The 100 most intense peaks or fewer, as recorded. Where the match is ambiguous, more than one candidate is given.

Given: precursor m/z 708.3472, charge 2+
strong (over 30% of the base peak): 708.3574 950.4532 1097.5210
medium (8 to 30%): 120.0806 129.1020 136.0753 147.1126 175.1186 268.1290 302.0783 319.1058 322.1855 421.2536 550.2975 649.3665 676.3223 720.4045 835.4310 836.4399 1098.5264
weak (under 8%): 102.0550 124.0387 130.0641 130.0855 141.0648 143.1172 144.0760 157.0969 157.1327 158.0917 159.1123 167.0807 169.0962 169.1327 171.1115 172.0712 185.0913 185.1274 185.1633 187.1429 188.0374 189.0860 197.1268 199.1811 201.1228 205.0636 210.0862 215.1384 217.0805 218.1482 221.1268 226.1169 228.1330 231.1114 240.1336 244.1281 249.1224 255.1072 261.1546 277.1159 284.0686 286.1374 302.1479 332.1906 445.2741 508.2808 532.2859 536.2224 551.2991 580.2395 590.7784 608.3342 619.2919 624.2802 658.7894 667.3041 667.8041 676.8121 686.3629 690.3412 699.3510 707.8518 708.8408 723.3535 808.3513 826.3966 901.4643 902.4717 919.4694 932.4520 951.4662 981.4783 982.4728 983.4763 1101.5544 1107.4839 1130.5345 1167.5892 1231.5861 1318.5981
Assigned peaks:
| m/z | ion |
|---|---|
| 120.0806 | immonium F |
| 129.1020 | y1-H2O |
| 130.0855 | y1-NH3 |
| 136.0753 | immonium Y |
| 147.1126 | y1 |
| 157.0969 | a2 |
| 167.0807 | b2-H2O |
| 185.0913 | b2 |
| 244.1281 | y2-NH3 |
| 261.1546 | y2 |
| 268.1290 | b3-H2O |
| 286.1374 | b3 |
| 332.1906 | y3 |
| 445.2741 | y4 |
| 580.2395 | b5 |
| 608.3342 | y5 |
| 723.3535 | y6 |
| 808.3513 | b7 |
| 983.4763 | y8 |
| 1130.5345 | y9 |
| 1167.5892 | y10-CH4SO |
| 1231.5861 | y10 |
Proposed peptides:
#1 PSTFM[Oxidation]LDYLANK | 0.99
Modifications: oxidation on M5
Chemical formula: C64H98N14O20S
Calculated monoisotopic mass: 1414.6803 Da
Backbone bonds with an ion: 10 of 11
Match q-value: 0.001
Order taken from the database: P1-S2

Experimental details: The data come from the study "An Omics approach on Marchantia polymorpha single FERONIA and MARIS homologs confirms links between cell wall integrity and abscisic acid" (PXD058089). The sample material stems from Marchantia polymorpha. Recorded for this sample: run type: fraction series; material: thallus with rhizoids; pooled conditions: Tak-1, Tak-2, Mpfer-1, Mpmri-1; extract: strong cation exchange fractionation; fraction: SCX fraction 6. Peptides were produced with trypsin as the protease. Mass spectrometer Q Exactive Plus, fragmentation HCD.